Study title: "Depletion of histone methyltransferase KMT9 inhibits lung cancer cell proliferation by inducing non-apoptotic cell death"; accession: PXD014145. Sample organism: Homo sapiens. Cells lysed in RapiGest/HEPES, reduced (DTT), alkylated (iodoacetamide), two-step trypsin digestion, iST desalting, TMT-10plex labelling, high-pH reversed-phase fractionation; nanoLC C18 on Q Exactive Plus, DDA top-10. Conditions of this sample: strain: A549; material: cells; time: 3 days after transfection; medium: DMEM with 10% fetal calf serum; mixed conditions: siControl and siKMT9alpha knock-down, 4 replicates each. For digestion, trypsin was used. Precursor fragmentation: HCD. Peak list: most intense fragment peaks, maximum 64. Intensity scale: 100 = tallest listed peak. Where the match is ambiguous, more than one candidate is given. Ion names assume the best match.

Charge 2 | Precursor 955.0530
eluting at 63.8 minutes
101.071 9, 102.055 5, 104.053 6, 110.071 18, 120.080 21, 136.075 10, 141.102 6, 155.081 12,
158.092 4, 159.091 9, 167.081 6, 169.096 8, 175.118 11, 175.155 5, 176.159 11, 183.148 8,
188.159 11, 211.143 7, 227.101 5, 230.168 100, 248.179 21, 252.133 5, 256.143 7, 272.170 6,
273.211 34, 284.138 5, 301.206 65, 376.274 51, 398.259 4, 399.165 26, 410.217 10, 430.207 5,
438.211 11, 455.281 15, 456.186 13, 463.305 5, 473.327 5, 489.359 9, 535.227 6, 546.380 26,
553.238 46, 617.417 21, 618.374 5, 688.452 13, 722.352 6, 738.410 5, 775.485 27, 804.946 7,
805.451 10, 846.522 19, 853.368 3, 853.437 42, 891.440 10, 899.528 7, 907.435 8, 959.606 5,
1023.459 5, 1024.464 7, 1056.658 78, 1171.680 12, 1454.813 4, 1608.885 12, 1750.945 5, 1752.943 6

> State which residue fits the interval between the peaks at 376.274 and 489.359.
The peaks are 113.085 apart, matching leucine or isoleucine (L/I) with residue mass 113.084.

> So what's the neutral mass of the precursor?
With 1.00728 as the proton mass, (m/z − 1.00728) × 2 = 1908.091 Da.

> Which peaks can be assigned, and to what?
int PG: 155.081
immonium W: 159.091
int PL-CO: 183.148
int PL: 211.143
cleaved tag: 230.168
int PGP: 252.133
int PW-CO: 256.143
a1: 273.211
int PW: 284.138
b1: 301.206
y1: 376.274
b2: 398.259
int PWD: 399.165
int PGPW: 438.211
b3: 455.281
int GPWD: 456.186
y2: 489.359
y3: 546.380
int PGPWD: 553.238
y4: 617.417
y5: 688.452
b5: 738.410
y6: 775.485
y14²⁺: 804.946
y14²⁺ M+1: 805.451
y7: 846.522
b6: 853.437
y8: 959.606
y9: 1056.658
y10: 1171.680
y12: 1454.813
y14: 1608.885

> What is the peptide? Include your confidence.
[TMT6plex]-APGPWDPLASAAGLK[TMT6plex] [99%]

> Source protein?
DnaJ homolog subfamily B member 6 (DNAJB6, O75190), residues 288 to 302.